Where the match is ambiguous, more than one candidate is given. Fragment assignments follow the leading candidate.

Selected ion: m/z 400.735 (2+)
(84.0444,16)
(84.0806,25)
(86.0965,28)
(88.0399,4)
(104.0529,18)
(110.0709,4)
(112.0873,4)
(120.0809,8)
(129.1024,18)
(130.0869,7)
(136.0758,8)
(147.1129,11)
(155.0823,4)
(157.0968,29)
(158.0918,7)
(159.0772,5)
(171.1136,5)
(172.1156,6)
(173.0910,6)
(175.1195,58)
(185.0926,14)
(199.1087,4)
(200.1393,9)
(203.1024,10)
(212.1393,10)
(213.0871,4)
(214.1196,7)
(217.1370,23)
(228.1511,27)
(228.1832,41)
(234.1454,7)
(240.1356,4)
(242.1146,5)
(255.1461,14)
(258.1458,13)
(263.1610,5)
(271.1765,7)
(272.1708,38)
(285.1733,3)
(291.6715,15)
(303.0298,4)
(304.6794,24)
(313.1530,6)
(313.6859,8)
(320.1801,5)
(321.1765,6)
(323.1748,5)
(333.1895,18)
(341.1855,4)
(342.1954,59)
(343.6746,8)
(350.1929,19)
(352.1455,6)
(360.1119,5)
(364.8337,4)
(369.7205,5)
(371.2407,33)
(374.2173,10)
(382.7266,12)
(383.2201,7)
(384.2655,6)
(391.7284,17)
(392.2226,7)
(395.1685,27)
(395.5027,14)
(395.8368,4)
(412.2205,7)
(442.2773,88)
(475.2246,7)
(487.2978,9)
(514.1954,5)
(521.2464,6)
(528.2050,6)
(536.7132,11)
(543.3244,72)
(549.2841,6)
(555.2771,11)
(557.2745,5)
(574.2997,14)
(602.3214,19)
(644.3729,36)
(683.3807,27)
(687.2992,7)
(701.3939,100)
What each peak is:
175.1195,y_1 +R
272.1708,y_2 +P
371.2407,y_3 +V
442.2773,y_4 +A
543.3244,y_5 +T
644.3729,y_6 +T
701.3939,y_7 +G
157.0968,b_2 +VG
258.1458,b_3 +T
158.0918,y_1-NH3
255.1461,y_2-NH3
263.1610,y_5-H2O 2+
313.6859,y_6-H2O 2+
683.3807,y_7-H2O
342.1954,y_7-H2O 2+
240.1356,b_3-H2O
341.1855,b_4-H2O
412.2205,b_5-H2O
129.1024,a_2
391.7284,p-H2O 2+
392.2226,p-NH3 2+
155.0823,TA-H2O internal
159.0772,GT internal
171.1136,AV internal
173.0910,TA internal
185.0926,TT-H2O internal
203.1024,TT internal
112.0873,Imm-R-NH3
Candidates, best first:
1) VGTTAVPR: 0.99
Modifications: none | Formula: C34H61N11O11 | Explained intensity: 54% | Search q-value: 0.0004 | Residues the ladder does not order: none

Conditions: Sample from Equus caballus. Experimental condition: material: spermatozoa (semen pellet). The sample was digested using trypsin. Recorded with HCD fragmentation (instrument: Q Exactive HF).